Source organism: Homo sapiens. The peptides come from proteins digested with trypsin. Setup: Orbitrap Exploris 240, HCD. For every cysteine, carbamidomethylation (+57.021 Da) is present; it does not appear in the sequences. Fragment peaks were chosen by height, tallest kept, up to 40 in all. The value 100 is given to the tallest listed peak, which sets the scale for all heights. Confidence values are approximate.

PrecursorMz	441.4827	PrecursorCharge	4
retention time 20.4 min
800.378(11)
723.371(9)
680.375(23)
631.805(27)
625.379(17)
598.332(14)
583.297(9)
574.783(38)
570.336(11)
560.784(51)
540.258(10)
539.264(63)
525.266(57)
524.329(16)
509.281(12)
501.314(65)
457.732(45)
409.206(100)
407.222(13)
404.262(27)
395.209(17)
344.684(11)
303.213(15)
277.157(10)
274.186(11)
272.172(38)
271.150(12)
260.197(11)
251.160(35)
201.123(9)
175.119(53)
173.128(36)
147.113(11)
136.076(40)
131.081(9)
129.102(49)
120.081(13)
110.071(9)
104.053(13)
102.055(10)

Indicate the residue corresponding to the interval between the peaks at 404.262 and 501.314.
They sit 97.052 apart, and that matches proline (P) (residue mass 97.053).

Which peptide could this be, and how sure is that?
{"RGGNRFEPYANPTKR": "99%"}

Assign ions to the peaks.
* 409.206 = b7^2
* 501.314 = y4
* 539.264 = b9^2
* 175.119 = y1
* 457.732 = b8^2
* 136.076 = immonium Y
* 574.783 = b10^2
* 251.160 = y4^2
* 631.805 = b11^2
* 404.262 = y3
* 303.213 = y2
* 598.332 = y5-NH3
* 120.081 = immonium F
* 271.150 = b3
* 800.378 = b7-NH3
* 344.684 = b6^2
* 102.055 = immonium E